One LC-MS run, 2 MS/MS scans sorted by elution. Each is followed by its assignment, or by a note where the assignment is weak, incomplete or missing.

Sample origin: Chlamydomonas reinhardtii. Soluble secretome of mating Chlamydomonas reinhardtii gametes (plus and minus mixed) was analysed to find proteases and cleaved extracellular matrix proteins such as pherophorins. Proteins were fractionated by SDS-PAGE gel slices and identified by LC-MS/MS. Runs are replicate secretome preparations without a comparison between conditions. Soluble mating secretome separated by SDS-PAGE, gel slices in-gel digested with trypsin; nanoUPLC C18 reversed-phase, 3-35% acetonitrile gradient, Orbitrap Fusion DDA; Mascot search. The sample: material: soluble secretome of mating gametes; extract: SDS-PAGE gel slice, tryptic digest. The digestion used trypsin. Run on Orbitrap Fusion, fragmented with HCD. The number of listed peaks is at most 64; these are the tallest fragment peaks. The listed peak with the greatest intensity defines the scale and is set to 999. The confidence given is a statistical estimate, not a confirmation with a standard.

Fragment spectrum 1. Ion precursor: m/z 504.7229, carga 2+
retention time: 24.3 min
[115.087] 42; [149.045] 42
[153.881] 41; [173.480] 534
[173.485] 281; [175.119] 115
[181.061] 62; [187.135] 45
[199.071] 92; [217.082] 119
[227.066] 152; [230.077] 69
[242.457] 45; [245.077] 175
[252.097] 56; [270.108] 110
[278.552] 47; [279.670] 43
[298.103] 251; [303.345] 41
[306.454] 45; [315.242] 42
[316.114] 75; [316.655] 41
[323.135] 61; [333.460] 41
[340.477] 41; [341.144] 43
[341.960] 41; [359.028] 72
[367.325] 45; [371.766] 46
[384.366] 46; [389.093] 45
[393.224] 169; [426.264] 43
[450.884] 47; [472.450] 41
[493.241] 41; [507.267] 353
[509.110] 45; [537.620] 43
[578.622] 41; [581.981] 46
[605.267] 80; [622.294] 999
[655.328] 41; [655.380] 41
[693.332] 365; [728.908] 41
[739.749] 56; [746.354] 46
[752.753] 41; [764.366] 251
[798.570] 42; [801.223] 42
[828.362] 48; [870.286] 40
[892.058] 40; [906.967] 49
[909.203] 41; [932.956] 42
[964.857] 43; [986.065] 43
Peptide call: unassigned

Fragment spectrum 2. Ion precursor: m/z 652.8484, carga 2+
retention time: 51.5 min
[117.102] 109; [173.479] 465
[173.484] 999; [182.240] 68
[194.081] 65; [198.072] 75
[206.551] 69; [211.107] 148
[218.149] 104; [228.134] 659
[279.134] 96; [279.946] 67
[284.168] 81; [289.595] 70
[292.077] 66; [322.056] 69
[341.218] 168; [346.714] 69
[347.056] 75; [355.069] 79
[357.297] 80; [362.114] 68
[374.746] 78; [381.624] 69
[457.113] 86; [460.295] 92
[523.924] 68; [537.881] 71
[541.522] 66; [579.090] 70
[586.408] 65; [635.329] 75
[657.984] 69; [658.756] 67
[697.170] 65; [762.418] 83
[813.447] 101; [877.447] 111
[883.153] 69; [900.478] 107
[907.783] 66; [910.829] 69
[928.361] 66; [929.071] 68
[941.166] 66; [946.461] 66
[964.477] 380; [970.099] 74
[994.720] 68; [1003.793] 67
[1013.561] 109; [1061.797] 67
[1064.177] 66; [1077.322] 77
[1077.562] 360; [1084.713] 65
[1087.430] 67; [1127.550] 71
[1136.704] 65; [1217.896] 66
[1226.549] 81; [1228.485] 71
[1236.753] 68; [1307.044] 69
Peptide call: NLIAMRMRGDK (speculative, 25%)
Peaks accounted for: 211.107 b2-NH3 | 228.134 b2 | 341.218 b3 | 946.461 y8-H2O | 964.477 y8 | 1077.562 y9